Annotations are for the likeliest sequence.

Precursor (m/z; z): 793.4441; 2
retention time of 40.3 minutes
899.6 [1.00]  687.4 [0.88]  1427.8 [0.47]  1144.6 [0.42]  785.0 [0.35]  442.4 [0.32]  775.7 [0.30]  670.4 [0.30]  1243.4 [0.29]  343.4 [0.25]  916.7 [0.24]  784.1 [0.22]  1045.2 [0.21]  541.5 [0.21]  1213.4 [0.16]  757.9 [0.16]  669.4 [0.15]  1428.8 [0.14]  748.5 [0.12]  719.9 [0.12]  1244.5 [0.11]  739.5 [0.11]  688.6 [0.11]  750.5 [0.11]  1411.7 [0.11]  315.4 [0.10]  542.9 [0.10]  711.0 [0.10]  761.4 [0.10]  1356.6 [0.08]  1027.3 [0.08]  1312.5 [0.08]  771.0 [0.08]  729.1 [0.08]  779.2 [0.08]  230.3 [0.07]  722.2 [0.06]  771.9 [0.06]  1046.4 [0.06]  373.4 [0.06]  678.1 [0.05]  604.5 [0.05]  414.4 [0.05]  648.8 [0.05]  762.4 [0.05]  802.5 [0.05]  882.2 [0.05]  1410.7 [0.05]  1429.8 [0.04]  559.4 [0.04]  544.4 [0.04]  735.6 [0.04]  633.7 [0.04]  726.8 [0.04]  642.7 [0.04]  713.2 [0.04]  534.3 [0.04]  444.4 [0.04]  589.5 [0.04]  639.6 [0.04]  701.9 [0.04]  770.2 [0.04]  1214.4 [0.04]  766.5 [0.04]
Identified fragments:
* 373.4 = y3+ +VVR
* 559.4 = y5+ +GE
* 687.4 = y6+ +Q
* 802.5 = y7+ +D
* 916.7 = y8+ +N
* 1045.2 = y9+ +E
* 1144.6 = y10+ +V
* 1243.4 = y11+ +V
* 343.4 = b1+ +(+229.16)-L
* 442.4 = b2+ +V
* 541.5 = b3+ +V
* 670.4 = b4+ +E
* 899.6 = b6+ +ND
* 1312.5 = b10+
* 1411.7 = b11+ +V
* 669.4 = y6-H2O+
* 766.5 = b5-H2O+
* 315.4 = a1+
* 414.4 = a2+
* 688.6 = y6+ isotope
* 1046.4 = y9+ isotope
* 1244.5 = y11+ isotope
Interpretation: (+229.16)-LVVENDQGEVVR
Estimated confidence: 0.99
Molecular formula: C65[13C]4H117N18[15N]O23
Calculated monoisotopic mass: 1584.8674 Da
Error: +3.9 ppm
Cleavages seen: 10 of 11
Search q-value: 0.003
Precursor neutral mass: 1584.874 Da
Residues the ladder does not order: G8-E9

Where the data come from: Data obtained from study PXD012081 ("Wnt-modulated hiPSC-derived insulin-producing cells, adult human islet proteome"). Taxonomy: Homo sapiens. Sample conditions: run type: fraction series; material: hiPSC-derived pancreatic endocrine cells and adult pancreatic islets (mixed in TMT pool); extract: basic pH reversed-phase peptide fraction. The protease used was trypsin. Recorded with CID fragmentation (instrument: Orbitrap Fusion). Low-resolution MS/MS; allow 0.5 m/z on fragment masses.